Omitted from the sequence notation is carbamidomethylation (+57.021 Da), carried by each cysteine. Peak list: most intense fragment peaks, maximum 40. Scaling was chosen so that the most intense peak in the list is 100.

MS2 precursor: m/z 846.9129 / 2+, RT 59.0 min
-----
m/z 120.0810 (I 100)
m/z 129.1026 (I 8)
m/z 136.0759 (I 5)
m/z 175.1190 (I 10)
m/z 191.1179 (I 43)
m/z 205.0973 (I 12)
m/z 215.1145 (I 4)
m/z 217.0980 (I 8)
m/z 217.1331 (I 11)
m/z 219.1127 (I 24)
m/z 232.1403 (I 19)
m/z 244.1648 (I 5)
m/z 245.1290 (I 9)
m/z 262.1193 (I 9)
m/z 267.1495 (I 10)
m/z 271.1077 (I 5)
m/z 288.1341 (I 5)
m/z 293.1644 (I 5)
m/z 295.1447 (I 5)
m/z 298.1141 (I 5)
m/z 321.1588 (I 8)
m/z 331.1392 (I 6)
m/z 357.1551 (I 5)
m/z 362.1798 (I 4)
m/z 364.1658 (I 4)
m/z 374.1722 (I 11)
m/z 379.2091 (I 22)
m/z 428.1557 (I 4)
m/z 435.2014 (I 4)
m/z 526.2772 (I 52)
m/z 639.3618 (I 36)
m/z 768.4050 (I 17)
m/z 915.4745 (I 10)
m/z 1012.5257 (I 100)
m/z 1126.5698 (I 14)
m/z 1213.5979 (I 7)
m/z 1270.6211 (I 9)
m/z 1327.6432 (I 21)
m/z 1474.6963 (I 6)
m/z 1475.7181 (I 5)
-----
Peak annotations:
175.1190  y1
232.1403  y2
379.2091  y3
526.2772  y4
639.3618  y5
768.4050  y6
915.4745  y7
1012.5257  y8
1126.5698  y9
1213.5979  y10
1270.6211  y11
1327.6432  y12
219.1127  b2
215.1145  y2-NH3
362.1798  y3-NH3
191.1179  a2
205.0973  int. FG
217.1331  int. PF-CO
245.1290  int. PF
262.1193  int. FGG
267.1495  int. FF-CO
295.1447  int. FF
374.1722  int. PFE
120.0810  imm F
Peptide: AFFGGSNPFEIFFGR
Estimated confidence: 99%
PTMs: none
Chemical formula: C83H109N19O20
Cleavages seen: 13 of 14
Source protein: DnaJ homolog subfamily B member 4 (DNAJB4, Q9UDY4)
Protein positions: 100-114
Protein's organism: Homo sapiens
Stretches of unproven order: A1-F2

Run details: The sample material stems from Homo sapiens. The fragments were produced by HCD.